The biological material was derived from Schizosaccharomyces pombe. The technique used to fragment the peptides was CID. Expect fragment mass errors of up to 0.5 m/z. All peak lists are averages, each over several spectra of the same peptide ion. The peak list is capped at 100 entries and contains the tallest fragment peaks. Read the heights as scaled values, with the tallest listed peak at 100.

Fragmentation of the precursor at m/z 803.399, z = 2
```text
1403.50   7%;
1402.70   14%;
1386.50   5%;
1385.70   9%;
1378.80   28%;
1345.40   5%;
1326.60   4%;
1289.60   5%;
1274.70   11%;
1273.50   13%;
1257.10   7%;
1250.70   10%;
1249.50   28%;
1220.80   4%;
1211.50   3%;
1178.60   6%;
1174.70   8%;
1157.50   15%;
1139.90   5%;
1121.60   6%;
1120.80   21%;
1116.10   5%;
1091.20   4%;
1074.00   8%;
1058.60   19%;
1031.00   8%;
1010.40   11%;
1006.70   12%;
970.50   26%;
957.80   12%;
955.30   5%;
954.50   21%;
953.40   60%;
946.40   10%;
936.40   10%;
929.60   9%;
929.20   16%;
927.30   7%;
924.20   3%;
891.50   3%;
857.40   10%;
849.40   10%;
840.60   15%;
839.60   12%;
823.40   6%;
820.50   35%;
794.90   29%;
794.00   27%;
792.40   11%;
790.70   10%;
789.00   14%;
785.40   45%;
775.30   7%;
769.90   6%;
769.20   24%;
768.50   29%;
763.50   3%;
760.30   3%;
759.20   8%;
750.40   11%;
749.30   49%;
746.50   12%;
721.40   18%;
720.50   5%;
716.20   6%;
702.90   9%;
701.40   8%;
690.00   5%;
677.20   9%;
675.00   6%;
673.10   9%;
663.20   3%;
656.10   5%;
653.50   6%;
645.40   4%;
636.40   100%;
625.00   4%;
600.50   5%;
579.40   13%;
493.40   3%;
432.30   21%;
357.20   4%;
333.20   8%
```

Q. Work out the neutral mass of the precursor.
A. 1604.783 Da, from (m/z − 1.00728) × 2.

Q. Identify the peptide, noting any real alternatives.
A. NLEENWAIGFVEGK - 99%

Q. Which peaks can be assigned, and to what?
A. 333.20 -> y3, 357.20 -> b3, 432.30 -> y4, 579.40 -> y5, 636.40 -> y6, 690.00 -> y12++, 746.50 -> y13++, 749.30 -> y7, 750.40 -> y7 isotope, 768.50 -> b6-H2O, 820.50 -> y8, 857.40 -> b7, 953.40 -> b8-NH3, 954.50 -> b8-NH3 isotope, 970.50 -> b8, 1006.70 -> y9, 1010.40 -> b9-NH3, 1157.50 -> b10-NH3, 1174.70 -> b10, 1378.80 -> y12, 1385.70 -> b12-NH3, 1386.50 -> b12-NH3 isotope, 1402.70 -> b12, 1403.50 -> b12 isotope